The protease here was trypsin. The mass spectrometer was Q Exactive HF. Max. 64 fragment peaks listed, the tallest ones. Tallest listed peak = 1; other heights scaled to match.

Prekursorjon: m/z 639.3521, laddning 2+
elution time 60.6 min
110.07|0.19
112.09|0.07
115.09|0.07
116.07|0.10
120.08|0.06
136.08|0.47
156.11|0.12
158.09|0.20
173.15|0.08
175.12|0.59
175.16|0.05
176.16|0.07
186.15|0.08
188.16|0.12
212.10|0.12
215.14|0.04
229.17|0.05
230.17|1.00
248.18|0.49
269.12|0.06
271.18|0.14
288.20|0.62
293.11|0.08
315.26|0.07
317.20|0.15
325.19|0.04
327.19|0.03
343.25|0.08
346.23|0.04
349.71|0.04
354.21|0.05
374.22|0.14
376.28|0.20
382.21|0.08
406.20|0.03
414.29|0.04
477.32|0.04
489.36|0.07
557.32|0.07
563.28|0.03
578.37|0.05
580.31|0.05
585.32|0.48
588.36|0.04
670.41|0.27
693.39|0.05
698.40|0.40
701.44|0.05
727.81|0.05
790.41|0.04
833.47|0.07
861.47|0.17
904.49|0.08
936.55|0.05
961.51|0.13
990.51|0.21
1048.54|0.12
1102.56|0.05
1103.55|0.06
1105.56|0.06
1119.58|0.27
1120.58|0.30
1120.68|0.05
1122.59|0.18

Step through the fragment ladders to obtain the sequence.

The precursor has m/z 639.3521 and charge 2+, which gives a neutral mass of 1276.690 Da.

y ladder as read from the C-terminus, with water plus a proton (19.018) as the base:
y1 175.12: +156.10 = R
y2 288.20: +113.08 = L/I
y4 580.31: +292.11 = possibly E + Y
y5 693.39: +113.08 = L/I
y7 904.49: +211.10 = possibly N + P
y8 961.51: +57.02 = G
What is left from the last y ion to MH+: 316.19 = S with the terminal +229.16

b ladder, read from the N-terminal end, beginning with a proton (1.007):
b1 317.20: +316.19 = S with the terminal +229.16
b2 374.22: +57.02 = G
b4 585.32: +211.10 = possibly N + P
b5 698.40: +113.08 = L/I
b6 861.47: +163.07 = Y
b7 990.51: +129.04 = E
Step from the final b ion to the whole peptide (MH+ - H2O): 269.18 = possibly L/I + R

So far the sequence reads [+229.1629]-SG[gap 211.10]LYELR, with masses in place of the unread parts. Any L could be I.

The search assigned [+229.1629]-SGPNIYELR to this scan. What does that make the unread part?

211.10 Da is PN, whose residues add up to 211.096.
Its calculated mass is 1276.698 Da, and the precursor gives 1276.690.

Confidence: confident
Annotated peaks: 112.09 is R-NH3 immonium, 136.08 is Y immonium, 158.09 is y1-NH3, 175.12 is y1, 212.10 is internal PN, 230.17 is intact tag, 269.12 is internal GPN, 271.18 is y2-NH3, 288.20 is y2, 293.11 is internal YE, 317.20 is b1, 325.19 is internal PNI, 346.23 is a2, 374.22 is b2, 382.21 is internal GPNI, 406.20 is internal IYE, 557.32 is a4, 563.28 is y4-NH3, 580.31 is y4, 585.32 is b4, 670.41 is a5, 693.39 is y5, 698.40 is b5, 790.41 is y6-NH3, 833.47 is a6, 861.47 is b6, 904.49 is y7, 961.51 is y8, 990.51 is b7